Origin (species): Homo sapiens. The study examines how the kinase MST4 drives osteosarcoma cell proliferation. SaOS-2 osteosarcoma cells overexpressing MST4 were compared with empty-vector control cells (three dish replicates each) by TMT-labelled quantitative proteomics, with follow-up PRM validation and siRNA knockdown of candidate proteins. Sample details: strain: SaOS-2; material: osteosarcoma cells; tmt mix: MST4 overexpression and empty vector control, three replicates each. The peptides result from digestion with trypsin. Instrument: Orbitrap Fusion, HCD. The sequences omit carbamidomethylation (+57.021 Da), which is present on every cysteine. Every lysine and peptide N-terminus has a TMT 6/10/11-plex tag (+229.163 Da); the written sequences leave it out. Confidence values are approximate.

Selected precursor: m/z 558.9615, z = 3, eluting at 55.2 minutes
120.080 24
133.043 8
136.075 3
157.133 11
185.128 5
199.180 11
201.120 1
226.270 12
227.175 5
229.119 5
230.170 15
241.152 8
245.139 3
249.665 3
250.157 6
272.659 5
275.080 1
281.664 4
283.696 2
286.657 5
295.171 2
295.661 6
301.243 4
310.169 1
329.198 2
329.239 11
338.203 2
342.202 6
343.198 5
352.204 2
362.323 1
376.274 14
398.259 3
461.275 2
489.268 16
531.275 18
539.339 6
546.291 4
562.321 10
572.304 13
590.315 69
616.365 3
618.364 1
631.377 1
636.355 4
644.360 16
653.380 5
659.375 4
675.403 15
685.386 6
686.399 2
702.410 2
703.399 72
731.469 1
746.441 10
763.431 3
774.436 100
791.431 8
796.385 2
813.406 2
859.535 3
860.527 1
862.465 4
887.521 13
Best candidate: WDLFACNYK (near certain)
Cleavages seen: 7 of 8; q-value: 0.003; Protein match: Cohesin subunit SA-2 (STAG2, Q8N3U4); Precursor neutral mass: 1673.863 Da; Residues whose order the peaks leave open: W1-D2
Interpreted peaks: 120.080 = imm(F) | 133.043 = imm(C(cam)) | 136.075 = imm(Y) | 230.170 = cleaved tag | 376.274 = y1 | 531.275 = b2 | 539.339 = y2 | 616.365 = a3 | 636.355 = y3-NH3 | 644.360 = b3 | 653.380 = y3 | 763.431 = a4 | 791.431 = b4 | 796.385 = y4-NH3 | 813.406 = y4 | 862.465 = b5